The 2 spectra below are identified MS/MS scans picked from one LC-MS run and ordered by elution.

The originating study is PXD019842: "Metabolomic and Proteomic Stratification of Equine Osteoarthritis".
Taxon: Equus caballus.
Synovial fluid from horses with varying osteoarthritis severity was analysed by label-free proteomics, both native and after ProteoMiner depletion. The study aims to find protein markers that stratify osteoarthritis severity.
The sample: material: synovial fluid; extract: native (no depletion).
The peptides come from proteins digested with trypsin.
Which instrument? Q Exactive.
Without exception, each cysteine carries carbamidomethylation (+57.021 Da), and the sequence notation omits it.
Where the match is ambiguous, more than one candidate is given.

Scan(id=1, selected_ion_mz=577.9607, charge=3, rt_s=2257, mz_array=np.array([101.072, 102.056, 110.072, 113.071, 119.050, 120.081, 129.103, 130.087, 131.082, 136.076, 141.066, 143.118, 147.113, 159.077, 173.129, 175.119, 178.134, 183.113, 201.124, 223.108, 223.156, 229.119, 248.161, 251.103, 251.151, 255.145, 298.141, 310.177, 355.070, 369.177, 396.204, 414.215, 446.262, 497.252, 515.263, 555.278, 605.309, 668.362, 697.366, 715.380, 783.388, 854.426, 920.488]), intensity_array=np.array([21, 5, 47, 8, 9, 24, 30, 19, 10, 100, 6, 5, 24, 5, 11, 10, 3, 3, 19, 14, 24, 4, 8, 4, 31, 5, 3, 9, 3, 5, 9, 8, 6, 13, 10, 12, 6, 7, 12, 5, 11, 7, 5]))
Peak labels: 147.113 (y1 +K); 310.177 (y2 +Y); 555.278 (y5 +SAS); 668.362 (y6 +L); 783.388 (y7 +D); 854.426 (y8 +A); 251.151 (b2 +HI); 414.215 (b3 +Y); 515.263 (b4 +T); 715.380 (b6 +IS); 129.103 (y1-H2O); 130.087 (y1-NH3); 396.204 (b3-H2O); 497.252 (b4-H2O); 697.366 (b6-H2O); 223.156 (a2); 131.082 (internal SA-CO); 141.066 (internal SA-H2O); 159.077 (internal SA); 173.129 (internal IS-CO); 183.113 (internal IS-H2O); 201.124 (internal IS); 223.108 (internal SY-CO); 229.119 (internal DL); 251.103 (internal SY); 110.072 (imm. H); 136.076 (imm. Y)
Ranking:
1. HIYTISYADLSASYK (high, 99%)
Backbone bonds with an ion: 10 of 14

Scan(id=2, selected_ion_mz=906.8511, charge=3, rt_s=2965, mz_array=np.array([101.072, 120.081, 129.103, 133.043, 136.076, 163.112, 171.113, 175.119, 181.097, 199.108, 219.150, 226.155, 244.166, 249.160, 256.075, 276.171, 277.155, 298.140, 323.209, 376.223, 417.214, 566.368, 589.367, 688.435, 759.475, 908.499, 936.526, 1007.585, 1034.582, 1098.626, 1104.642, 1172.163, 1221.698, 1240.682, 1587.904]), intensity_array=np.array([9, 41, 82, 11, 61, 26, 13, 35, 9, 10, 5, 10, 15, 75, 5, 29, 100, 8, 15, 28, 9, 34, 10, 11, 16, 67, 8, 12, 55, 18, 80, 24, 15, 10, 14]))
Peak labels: 175.119 (y1 +R); 589.367 (y5); 688.435 (y6 +V); 759.475 (y7 +A); 1007.585 (y9 +TF); 1104.642 (y10 +P); 1034.582 (y19++); 1098.626 (y20++ +K); 1172.163 (y21++ +F); 1221.698 (y22++ +V); 277.155 (b2 +YL); 376.223 (b3 +V); 249.160 (a2); 171.113 (internal AV); 181.097 (internal PT-H2O); 199.108 (internal PT); 226.155 (internal KP); 276.171 (internal FK); 417.214 (internal PTFA); 101.072 (imm. Q); 120.081 (imm. F); 136.076 (imm. Y)
Ranking:
1. YLVFKPLREPGQSVPTFAVTSLLR (fairly high, 90%)
Backbone bonds with an ion: 10 of 23